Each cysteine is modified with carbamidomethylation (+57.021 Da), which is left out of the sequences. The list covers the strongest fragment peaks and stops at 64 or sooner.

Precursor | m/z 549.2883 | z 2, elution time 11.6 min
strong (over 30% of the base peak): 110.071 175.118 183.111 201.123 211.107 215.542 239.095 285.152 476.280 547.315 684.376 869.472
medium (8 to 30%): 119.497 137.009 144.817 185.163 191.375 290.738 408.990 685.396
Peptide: EVGQHASTIR
ID confidence: 99%
Monoisotopic mass: 1096.5625 Da; Precursor error: -0.4 ppm; Matched intensity: 55%; Bond coverage: 4 of 9; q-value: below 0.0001; Protein: Uncharacterized HTH-type transcriptional regulator Rv1556 (Rv1556, P9WMD1); Stretches of unproven order: E1-Q4, S7-I9
Assignments: 110.07 (imm. H), 175.12 (y1), 201.12 (a2), 211.11 (b2-H2O), 285.15 (internal VGQ), 476.28 (y4), 547.32 (y5), 684.38 (y6)

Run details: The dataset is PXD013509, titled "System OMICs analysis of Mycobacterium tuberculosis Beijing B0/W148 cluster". Sample species: Mycobacterium tuberculosis. Proteins were cut into peptides with trypsin. Instrument of acquisition: Q Exactive.